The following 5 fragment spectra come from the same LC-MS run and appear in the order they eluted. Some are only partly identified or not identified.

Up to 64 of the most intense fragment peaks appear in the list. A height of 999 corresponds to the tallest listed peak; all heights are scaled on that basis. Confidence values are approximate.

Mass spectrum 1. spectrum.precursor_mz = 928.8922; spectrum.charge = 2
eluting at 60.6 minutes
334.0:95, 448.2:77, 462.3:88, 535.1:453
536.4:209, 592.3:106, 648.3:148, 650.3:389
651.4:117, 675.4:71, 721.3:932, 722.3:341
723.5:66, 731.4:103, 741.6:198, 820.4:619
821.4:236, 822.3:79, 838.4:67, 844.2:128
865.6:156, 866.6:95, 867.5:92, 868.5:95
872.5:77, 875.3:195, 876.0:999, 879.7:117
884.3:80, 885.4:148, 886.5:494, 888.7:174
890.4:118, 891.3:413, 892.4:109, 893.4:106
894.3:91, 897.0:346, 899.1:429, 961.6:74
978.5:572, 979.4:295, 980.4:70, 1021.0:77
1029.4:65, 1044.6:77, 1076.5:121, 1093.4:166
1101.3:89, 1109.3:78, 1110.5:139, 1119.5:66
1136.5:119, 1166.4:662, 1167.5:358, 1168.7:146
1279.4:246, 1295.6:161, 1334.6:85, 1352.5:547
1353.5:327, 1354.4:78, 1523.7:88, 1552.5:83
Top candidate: M(+15.99)GEK(+43.01)GEGMSAVADSGESR - strong
Ion assignments:
y7 721.3
y12 1166.4
y8 820.4
y10 978.5
y14 1352.5
y5 535.1
y9 891.3
y6 650.3
y12 13C 1167.5
y7 13C 722.3
y14 13C 1353.5
y10 13C 979.4
y8 13C 821.4
y13 1295.6
y13^2 648.3
b11 1136.5
y6 13C 651.4
y9 13C 892.4
b7-NH3 731.4
b3 334.0
y15 1523.7
y14-H2O 1334.6
y11 1109.3
y4 448.2
b11-NH3 1119.5

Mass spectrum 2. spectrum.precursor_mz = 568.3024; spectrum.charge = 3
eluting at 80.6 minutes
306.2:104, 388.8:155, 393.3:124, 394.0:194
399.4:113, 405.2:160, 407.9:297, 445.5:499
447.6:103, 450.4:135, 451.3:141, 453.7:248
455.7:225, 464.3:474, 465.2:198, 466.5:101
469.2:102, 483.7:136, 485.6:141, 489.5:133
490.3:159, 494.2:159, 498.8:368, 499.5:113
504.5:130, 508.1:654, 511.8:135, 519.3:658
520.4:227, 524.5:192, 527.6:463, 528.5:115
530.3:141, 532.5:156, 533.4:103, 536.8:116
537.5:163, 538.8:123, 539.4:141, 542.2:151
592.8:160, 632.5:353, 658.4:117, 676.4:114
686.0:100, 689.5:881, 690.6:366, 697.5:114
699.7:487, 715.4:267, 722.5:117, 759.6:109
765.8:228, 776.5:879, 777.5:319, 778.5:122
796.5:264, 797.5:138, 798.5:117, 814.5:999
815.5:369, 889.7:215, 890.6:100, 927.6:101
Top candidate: QATK(+43.01)DAGVISGLNVMR - moderate; else (+43.01)-QATKDAGVISGLNVMR - very weak
Ion assignments, taking the likeliest candidate:
b8 814.5
y6 689.5
y7 776.5
y4 519.3
b10^2 508.1
y8^2 445.5
b14^2 699.7
b9^2 464.3
b11-H2O^2 527.6
b8 13C 815.5
b10-H2O^2 498.8
y6 13C 690.6
y5 632.5
y7 13C 777.5
b8^2 407.9
b7 715.4
b8-H2O 796.5
y4 13C 520.4
y8 889.7
b8-H2O 13C 797.5
b6 658.4
b7-H2O 697.5
b9 927.6
y8 13C 890.6

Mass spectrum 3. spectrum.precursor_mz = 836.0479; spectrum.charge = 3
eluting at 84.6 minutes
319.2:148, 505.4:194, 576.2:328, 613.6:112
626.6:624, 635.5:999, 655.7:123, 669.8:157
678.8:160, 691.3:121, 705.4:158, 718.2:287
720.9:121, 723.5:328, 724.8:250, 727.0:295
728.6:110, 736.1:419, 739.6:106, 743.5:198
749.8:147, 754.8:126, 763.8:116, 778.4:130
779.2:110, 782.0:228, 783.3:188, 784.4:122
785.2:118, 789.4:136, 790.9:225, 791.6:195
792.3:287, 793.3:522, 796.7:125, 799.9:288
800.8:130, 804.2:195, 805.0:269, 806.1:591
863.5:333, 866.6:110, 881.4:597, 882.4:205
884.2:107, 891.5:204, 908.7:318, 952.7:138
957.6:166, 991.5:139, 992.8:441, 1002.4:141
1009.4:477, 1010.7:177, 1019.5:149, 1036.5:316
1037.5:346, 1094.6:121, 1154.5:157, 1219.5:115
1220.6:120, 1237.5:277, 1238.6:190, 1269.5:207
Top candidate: LFDM(+15.99)DK(+43.01)VQGGSPYGAGTFAADGSR - strong
Ion assignments:
y13^2 635.5
y9 881.4
y11 1009.4
y20^2 992.8
y16^2 736.1
y6 576.2
y7 723.5
b8 1036.5
y17^2 799.9
b11 1237.5
y13 1269.5
y9 13C 882.4
b7-NH3 891.5
y11^2 or y5 505.4
b11 13C 1238.6
y14^2 678.8
b8-NH3 1019.5
y3 319.2
y11-H2O 991.5
b21^2 1094.6
b11-NH3 1220.6
b11-H2O 1219.5

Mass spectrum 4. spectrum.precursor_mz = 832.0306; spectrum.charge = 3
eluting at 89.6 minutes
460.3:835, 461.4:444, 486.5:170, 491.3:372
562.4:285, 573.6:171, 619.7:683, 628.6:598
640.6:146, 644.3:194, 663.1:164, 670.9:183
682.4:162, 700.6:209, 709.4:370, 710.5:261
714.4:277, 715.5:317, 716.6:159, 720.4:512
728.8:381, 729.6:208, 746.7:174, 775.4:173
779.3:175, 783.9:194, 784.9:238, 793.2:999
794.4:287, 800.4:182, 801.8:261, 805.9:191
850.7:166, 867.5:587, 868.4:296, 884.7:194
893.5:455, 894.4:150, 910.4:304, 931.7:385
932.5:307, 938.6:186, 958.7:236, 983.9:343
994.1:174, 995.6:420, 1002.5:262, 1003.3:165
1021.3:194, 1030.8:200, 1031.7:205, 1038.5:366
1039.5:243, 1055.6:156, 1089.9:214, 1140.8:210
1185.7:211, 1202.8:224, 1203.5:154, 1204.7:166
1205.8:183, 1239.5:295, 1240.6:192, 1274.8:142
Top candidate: MFDMDK(+43.01)VQGGSPYGAGTFAGDGSR - strong
Ion assignments:
y17^2 793.2
y13^2 628.6
y9 867.5
b17^2 893.5
y11 995.6
y16^2 728.8
y5 491.3
y7 709.4
b8 1038.5
b7 910.4
y9 13C 868.4
y6 562.4
b19^2 1002.5
b8 13C 1039.5
y15^2 700.6
y10 938.6

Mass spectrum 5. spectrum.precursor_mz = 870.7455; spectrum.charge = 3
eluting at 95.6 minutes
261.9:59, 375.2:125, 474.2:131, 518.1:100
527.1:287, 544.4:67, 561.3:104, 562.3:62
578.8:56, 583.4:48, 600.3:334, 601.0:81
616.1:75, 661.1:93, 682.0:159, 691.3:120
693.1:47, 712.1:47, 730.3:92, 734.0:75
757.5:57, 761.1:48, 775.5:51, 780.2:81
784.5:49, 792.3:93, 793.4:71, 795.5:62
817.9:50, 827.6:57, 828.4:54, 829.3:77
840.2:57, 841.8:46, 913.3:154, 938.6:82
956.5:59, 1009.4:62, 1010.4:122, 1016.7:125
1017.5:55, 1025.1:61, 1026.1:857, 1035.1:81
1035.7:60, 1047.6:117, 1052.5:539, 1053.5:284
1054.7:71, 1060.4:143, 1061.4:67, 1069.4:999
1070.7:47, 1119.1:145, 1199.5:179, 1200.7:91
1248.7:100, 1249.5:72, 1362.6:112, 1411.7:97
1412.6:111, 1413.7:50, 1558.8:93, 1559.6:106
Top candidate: FNIVSPGADM(+15.99)TVYFPYTETDK(+43.01)R - strong
Ion assignments:
y18^2 1069.4
y8 1052.5
y9^2 600.3
y8 13C 1053.5
y9 1199.5
y10^2 682.0
y14^2 913.3
b4 474.2
b3 375.2
y5 691.3
y10 1362.6
b14 13C 1559.6
b5 561.3
b12 1248.7
b13 1411.7
y6 792.3
b14 1558.8
b14^2 780.2
b12 13C 1249.5
b18^2 1025.1

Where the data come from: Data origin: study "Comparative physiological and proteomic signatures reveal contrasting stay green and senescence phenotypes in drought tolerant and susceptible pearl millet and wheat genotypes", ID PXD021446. The study's record names Triticum aestivum and [Pennisetum] glaucum subsp. monodii. Experimental condition: extract: total protein, SDS-PAGE pre-fractionated, in-gel tryptic digest. The digestion used trypsin. Run on LTQ Orbitrap Elite, fragmented with CID. Expect fragment mass errors of up to 0.5 m/z.